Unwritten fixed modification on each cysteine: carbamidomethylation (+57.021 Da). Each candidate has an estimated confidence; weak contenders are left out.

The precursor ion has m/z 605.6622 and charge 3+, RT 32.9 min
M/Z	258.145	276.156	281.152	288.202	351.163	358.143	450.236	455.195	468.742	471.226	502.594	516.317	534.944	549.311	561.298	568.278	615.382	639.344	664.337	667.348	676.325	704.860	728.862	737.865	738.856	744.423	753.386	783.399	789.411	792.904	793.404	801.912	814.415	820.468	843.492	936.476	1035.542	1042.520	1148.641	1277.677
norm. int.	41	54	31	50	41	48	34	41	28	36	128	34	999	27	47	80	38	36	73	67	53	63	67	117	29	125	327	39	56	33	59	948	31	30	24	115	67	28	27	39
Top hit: VLPPMEIVFLDREEK
How sure: 99%
Mods: none
Calculated monoisotopic mass: 1813.9648 Da
Intensity explained: 81%
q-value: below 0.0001
Order taken from the database: V1-L2, R12-E13, E14-K15
What each peak is: 258.145 [y2-H2O], 276.156 [y2], 281.152 [y4^2], 358.143 [internal PME], 455.195 [internal PPME], 468.742 [y7^2], 471.226 [internal PMEI], 502.594 [y12^3], 534.944 [y13^3], 561.298 [y4], 568.278 [internal PPMEI], 639.344 [y10^2], 667.348 [b6], 676.325 [y5], 704.860 [y11^2], 753.386 [y12^2], 789.411 [y6], 792.904 [y13-H2O^2], 793.404 [y13-NH3^2], 801.912 [y13^2], 936.476 [y7], 1035.542 [y8], 1148.641 [y9], 1277.677 [y10]

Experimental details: Organism: Myxococcus xanthus. The study asks how the diguanylate cyclase DmxA is recruited to the cell division site in Myxococcus xanthus and how its cytokinesis-timed c-di-GMP burst yields phenotypically similar daughter cells. Proximity labelling with miniTurbo-tagged baits (DmxA, FtsK) versus an sfGFP-miniTurbo control was used in cephalexin-treated cells to find divisome partners. Experimental condition: material: cells; treatment: biotin 100 µM and cephalexin 35 µg/ml; time: 4 h; medium: 1% CTT liquid medium; extract: streptavidin enrichment of biotinylated proteins, on-bead tryptic digest. The digest was prepared with trypsin. The fragmentation method was HCD, and the measurements were made on Orbitrap Exploris 480.